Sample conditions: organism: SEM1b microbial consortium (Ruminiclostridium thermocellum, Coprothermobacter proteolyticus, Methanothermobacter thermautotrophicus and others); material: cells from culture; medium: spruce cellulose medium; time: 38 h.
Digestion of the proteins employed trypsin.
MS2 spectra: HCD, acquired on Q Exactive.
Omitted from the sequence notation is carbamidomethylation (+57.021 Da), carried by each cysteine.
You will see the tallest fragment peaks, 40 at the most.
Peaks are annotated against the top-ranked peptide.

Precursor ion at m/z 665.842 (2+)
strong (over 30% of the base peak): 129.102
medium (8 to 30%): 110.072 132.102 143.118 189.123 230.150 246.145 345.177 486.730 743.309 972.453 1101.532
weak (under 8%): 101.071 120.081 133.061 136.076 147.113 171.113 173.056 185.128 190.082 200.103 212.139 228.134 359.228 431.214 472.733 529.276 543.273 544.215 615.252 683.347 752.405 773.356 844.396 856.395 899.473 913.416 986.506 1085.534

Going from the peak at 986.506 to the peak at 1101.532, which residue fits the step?
They sit 115.026 apart, and that matches aspartate (D) (residue mass 115.027).

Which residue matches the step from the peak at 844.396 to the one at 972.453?
gap=128.057; residue=glutamine (Q); residue mass=128.059

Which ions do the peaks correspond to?
mz,ion
132.102,y1
189.123,y2
246.145,y3
359.228,y4
752.405,y8
899.473,y9
986.506,y10
1101.532,y11
230.150,b2
345.177,b3
773.356,b7
844.396,b8
972.453,b9
486.730,b9 2+
1085.534,b10
543.273,b10 2+
171.113,y2-H2O
228.134,y3-H2O
212.139,b2-H2O
200.103,int. AQ
101.071,immonium Q
110.072,immonium H
120.081,immonium F

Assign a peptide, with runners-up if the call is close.
TKDSFGHAQLGGL
Posterior probability: 99%
Other contenders: nothing close

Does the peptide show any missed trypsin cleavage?
1; cleavage was missed after K2.